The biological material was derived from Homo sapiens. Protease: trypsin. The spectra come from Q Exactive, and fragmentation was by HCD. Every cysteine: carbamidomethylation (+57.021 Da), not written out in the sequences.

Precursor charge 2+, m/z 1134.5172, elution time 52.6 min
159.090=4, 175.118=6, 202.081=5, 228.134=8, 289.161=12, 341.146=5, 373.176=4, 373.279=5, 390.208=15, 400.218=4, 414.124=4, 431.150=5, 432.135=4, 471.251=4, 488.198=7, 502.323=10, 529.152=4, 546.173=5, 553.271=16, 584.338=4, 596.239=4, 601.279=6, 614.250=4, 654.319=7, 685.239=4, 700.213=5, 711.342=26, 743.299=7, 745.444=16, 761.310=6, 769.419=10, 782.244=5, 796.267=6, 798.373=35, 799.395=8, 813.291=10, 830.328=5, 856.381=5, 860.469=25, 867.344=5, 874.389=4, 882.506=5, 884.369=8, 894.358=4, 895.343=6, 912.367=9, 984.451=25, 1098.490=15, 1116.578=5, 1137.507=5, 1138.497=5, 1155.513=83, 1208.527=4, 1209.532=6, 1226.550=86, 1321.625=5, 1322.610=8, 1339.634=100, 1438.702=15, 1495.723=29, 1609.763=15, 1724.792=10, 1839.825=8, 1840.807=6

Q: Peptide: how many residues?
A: Residues: 22.

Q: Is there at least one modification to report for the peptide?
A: No, nothing to report.

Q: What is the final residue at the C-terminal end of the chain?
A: R = arginine.

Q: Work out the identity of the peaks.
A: {"y1+ +R": 175.118, "y3+ +GG": 289.161, "y4+ +T": 390.208, "y5+ +Y": 553.271, "y6+ +T": 654.319, "y7+ +G": 711.342, "y8+ +S": 798.373, "y9+ +W": 984.451, "y10+ +N": 1098.490, "y11+ +G": 1155.513, "y12+ +A": 1226.550, "y13+ +L": 1339.634, "y14+ +V": 1438.702, "y15+ +G": 1495.723, "y16+ +N": 1609.763, "y17+ +D": 1724.792, "y18+ +D": 1839.825, "b2+ +IN": 228.134, "b8+": 830.328, "y11-H2O+": 1137.507, "y11-NH3+": 1138.497, "y12-NH3+": 1209.532, "y13-H2O+": 1321.625, "y13-NH3+": 1322.610, "b8-NH3+": 813.291, "b9-NH3+": 912.367, "int(NS)": 202.081, "int(NSND)": 431.150, "int(SNDD)": 432.135, "immonium W": 159.090}

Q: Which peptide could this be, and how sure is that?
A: INSNDDNGVLAGNWSGTYTGGR
Est. probability: 99%
Lower-ranked matches: none close